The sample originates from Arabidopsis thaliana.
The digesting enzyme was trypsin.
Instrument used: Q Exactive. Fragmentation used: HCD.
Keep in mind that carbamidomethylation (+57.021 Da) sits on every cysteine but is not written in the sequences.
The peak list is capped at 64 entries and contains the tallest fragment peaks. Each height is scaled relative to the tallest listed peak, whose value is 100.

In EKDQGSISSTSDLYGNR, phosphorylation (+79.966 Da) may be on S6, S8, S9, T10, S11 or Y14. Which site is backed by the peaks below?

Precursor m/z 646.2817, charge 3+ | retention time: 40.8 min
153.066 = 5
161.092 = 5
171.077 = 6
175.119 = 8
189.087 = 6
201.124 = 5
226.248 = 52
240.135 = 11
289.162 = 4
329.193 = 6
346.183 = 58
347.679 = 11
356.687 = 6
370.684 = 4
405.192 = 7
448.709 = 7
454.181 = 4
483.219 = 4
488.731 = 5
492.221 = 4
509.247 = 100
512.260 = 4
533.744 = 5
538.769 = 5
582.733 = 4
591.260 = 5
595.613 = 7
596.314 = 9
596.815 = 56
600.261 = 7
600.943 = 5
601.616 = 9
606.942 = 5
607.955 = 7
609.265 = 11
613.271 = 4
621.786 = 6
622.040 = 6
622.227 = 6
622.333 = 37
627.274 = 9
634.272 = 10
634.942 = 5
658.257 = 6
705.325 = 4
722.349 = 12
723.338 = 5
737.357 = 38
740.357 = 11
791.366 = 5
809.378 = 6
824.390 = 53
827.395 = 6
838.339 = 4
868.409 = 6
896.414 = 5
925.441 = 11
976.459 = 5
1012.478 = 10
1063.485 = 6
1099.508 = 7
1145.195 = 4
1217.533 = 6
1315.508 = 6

On the basis of b7 at 838.339 and y10 at 1099.508, the site that fits is S6, not S8. S6 fits b7 at 838.339, y9 at 1012.478 and y10 at 1099.508; the alternative, S9, fails to. The evidence from y8 at 925.441, y9 at 1012.478 and y10 at 1099.508 fits S6 and not T10. Result: site S6, EKDQGS[Phospho]ISSTSDLYGNR.

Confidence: firm, 98%
Annotated peaks: y4 = 509.247; y3 = 346.183; y7 = 824.390; y6 = 737.357; y5 = 622.333; b7-H3PO4 = 740.357; y8 = 925.441; b12-H3PO4++ = 609.265; b2-H2O = 240.135; y9 = 1012.478; b6-H3PO4 = 627.274; y1 = 175.119; y10 = 1099.508; b8-H3PO4 = 827.395; internal-ST = 189.087; b12++ = 658.257; b12-H3PO4 = 1217.533; b12 = 1315.508; internal-ST-H2O = 171.077; internal-IS = 201.124; internal-ST-CO = 161.092; y15-H3PO4++ = 791.366; b7-H3PO4++ = 370.684; b8-H2O++ = 454.181; b7 = 838.339; y2 = 289.162; y4-NH3 = 492.221; b4-H2O = 483.219